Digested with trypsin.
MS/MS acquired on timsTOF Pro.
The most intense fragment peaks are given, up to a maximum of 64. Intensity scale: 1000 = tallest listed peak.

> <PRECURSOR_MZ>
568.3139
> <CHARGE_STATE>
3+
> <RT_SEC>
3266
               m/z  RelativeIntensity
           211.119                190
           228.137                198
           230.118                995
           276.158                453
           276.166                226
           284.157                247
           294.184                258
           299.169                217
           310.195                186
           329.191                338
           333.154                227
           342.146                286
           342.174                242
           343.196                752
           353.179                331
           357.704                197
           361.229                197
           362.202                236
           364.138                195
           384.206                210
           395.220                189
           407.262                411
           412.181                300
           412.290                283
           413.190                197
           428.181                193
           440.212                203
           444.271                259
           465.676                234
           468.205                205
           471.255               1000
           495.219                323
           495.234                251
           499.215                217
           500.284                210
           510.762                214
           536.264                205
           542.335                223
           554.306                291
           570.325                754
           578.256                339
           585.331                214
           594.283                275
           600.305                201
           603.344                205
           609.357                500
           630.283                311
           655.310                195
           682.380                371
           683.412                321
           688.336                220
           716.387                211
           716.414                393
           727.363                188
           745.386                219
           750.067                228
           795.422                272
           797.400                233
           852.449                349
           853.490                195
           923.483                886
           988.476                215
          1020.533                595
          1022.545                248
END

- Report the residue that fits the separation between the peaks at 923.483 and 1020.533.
  A difference of 97.050 is observed; it matches proline (P), residue mass 97.053.

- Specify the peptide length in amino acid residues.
  It has 16 residues.

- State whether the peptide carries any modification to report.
  None.

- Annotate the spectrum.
  y2 = 294.184, y3 = 407.262, y5 = 609.357, y7 = 795.422, y8 = 852.449, y9 = 923.483, y10 = 1020.533, y10^2+ = 510.762, b2 = 230.118, b3 = 343.196, b4 = 471.255, b5 = 570.325, b6 = 683.412, internal PAGGE = 412.181

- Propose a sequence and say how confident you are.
  TQIQVLPAGGETTLFK
Probability correct: 0.99
Could also be: none

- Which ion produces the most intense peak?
  m/z 471.255: b4, the first 4 residues (TQIQ), charge 1+.